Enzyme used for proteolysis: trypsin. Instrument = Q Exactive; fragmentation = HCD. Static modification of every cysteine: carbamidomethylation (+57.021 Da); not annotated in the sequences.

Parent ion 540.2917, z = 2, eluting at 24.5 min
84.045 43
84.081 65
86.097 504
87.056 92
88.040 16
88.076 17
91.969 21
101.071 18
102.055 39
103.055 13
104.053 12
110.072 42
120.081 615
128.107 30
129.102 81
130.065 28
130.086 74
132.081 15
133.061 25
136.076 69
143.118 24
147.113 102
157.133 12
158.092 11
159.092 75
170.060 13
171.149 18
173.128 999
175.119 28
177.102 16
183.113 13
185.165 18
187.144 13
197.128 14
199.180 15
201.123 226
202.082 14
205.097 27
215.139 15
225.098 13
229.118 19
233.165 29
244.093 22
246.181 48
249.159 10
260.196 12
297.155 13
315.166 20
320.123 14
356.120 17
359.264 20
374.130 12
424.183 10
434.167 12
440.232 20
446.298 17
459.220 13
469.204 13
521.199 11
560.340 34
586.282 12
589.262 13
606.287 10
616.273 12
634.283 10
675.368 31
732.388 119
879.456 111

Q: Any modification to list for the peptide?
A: None.

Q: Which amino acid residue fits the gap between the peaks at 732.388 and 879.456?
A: The match is phenylalanine (F): gap 147.068, residue mass 147.068.

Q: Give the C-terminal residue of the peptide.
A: Lysine (K)

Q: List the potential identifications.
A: SLFGDNSLVK
ID confidence: 99%

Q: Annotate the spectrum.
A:
m/z 147.11: y1
m/z 246.18: y2
m/z 359.26: y3
m/z 446.30: y4
m/z 560.34: y5
m/z 675.37: y6
m/z 732.39: y7
m/z 879.46: y8
m/z 440.23: y8²⁺
m/z 201.12: b2
m/z 634.28: b6
m/z 129.10: y1-H2O
m/z 130.09: y1-NH3
m/z 183.11: b2-H2O
m/z 616.27: b6-H2O
m/z 173.13: a2
m/z 606.29: a6
m/z 177.10: internal FG-CO
m/z 202.08: internal NS
m/z 205.10: internal FG
m/z 297.16: internal NSL-H2O
m/z 315.17: internal NSL
m/z 320.12: internal FGD
m/z 374.13: internal GDNS
m/z 434.17: internal FGDN
m/z 84.08: K-NH3 immonium
m/z 86.10: L/I immonium
m/z 87.06: N immonium
m/z 88.04: D immonium
m/z 120.08: F immonium

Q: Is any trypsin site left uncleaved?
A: The peptide contains none.

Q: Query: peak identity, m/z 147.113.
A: The identity of the m/z 147.113 peak is y1: the last residue (K), charge 1+.